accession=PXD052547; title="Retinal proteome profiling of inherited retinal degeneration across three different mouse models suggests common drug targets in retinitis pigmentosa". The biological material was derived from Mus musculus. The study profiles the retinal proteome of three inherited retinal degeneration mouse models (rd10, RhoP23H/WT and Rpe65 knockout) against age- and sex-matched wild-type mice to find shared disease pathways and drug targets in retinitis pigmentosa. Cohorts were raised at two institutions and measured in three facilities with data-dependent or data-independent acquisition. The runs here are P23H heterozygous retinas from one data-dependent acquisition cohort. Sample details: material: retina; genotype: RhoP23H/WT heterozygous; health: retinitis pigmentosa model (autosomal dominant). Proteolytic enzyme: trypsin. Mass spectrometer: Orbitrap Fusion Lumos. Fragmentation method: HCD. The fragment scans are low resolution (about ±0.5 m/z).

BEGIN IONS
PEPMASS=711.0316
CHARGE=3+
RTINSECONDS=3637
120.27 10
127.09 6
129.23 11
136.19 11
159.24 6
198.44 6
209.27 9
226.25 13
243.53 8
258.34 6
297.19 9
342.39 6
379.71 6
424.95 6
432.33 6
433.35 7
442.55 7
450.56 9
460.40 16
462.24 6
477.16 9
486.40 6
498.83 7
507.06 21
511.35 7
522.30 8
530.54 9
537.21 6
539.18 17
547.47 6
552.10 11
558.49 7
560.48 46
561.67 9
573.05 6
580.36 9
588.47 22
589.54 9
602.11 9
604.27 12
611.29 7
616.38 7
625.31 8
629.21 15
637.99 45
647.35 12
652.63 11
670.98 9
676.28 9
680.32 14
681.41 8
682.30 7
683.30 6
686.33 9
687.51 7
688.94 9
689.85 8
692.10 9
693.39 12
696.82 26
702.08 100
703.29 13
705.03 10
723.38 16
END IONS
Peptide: AHSSM(+15.99)VGVNLPQK(+43.01)AGGFLMK
Probability correct: 0.15
Other candidates: AHSSM(+15.99)VGVNLPQKAGGFLMK(+43.01) (confidence 0.10)
Same sequence; the site is what is uncertain.
Interpreted peaks (top candidate):
ion	m/z
immonium F	120.27
y1-H2O	129.23
b2	209.27
b9++	450.56
b10++	507.06
y10++	560.48
b6	629.21
y6	652.63
b7	686.33
b13++	705.03
y7 or y13++	723.38